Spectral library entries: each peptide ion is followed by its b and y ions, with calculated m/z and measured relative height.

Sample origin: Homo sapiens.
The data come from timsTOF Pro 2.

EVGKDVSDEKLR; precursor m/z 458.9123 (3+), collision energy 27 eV
288.203(62) y2
330.687(14) y5^2
374.203(48) y6^2
416.298(58) y3
480.219(10) b9^2
481.251(69) y8^2
529.262(13) b5
545.299(65) y9^2
545.341(100) y4
573.809(34) y10^2
600.809(12) b11^2
623.344(42) y11^2
628.330(18) b6
660.367(85) y5
747.400(62) y6
830.389(5) b8
846.468(23) y7
961.495(67) y8

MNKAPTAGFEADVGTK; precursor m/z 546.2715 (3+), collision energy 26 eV
305.182(33) y3
374.186(19) b3
404.250(20) y4
433.716(43) y8^2
519.277(34) y5
590.314(55) y6
596.796(100) y12^2
714.360(30) b7
719.357(80) y7
771.382(24) b8
866.425(39) y8
923.447(11) y9
994.484(12) y10
1192.584(39) y12

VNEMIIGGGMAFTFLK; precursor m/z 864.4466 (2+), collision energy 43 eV
214.119(26) b2
343.161(86) b3
407.265(64) y3
474.202(100) b4
508.313(40) y4
587.286(30) b5
655.381(39) y5
700.370(36) b6
726.419(26) y6
814.413(14) b8
857.459(26) y7
871.434(8) b9
914.480(9) y8
971.502(28) y9
1028.523(98) y10
1141.607(34) y11
1254.692(28) y12
1385.732(14) y13
1514.775(32) y14

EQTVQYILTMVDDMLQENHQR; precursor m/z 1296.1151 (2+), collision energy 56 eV
303.178(36) y2
554.279(19) y4
749.346(100) b6
862.430(19) b7
1055.505(19) y8
1170.532(20) y9
1285.559(56) y10
1616.716(19) y13

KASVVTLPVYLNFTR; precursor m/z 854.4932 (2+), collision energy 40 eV
287.171(26) b3
386.240(67) b4
423.235(9) y3
485.308(89) b5
537.278(30) y4
586.356(63) b6
650.362(20) y5
699.440(36) b7
813.425(21) y6
895.561(22) b9
912.494(9) y7
1009.547(100) y8
1058.625(26) b10
1122.631(35) y9
1171.708(9) b11
1223.678(74) y10
1322.747(19) y11
1421.815(9) y12
1508.847(38) y13
1579.884(38) y14

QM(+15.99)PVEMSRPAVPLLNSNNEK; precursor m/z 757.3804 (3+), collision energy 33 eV
276.101(21) b2
390.198(8) y3
472.222(8) b4
514.772(100) y9^2
572.268(17) b10^2
591.273(35) y5
601.265(23) b5
621.802(49) b11^2
648.351(35) y12^2
705.316(35) y6
726.402(7) y13^2
732.305(14) b6
769.918(7) y14^2
818.400(74) y7
835.438(33) y15^2
899.959(55) y16^2
931.484(24) y8
997.993(46) b18^2
998.020(92) y18^2
1028.537(32) y9
1242.597(43) b11
1295.695(26) y12
1538.828(8) y14

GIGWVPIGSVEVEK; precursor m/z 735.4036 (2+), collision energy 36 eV
375.224(31) y3
414.214(69) b4
513.282(81) b5
690.367(16) y6
747.388(33) y7
860.472(14) y8
957.525(91) y9
1056.594(100) y10